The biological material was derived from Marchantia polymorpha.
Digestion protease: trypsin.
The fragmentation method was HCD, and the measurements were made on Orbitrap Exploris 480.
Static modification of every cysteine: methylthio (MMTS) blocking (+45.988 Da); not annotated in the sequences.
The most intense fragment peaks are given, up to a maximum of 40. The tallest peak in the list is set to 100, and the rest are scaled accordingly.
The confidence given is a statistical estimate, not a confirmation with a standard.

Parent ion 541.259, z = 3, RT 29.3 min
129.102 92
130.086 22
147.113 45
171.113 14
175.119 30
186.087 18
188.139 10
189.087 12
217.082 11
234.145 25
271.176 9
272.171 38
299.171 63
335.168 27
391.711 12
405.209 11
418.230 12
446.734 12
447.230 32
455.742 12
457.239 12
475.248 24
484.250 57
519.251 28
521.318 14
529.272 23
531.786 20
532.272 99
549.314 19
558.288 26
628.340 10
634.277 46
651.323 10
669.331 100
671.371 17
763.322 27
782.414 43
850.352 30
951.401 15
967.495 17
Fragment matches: {"175.12": "y1+", "405.21": "y3+", "457.24": "b4+", "519.25": "y4+", "558.29": "b5+", "634.28": "y5+", "671.37": "b6+", "763.32": "y6+", "850.35": "y7+", "951.40": "y8+"}
Ranked matches:
1. KVNDTLTSEDNTER 0.99
Modifications: none | Molecular formula: C64H108N20O29 | Calculated mass: 1620.7591 Da | Intensity explained: 21% | Backbone bonds with an ion: 9 of 13 | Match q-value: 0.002 | Residues whose order the peaks leave open: K1-D4, T12-E13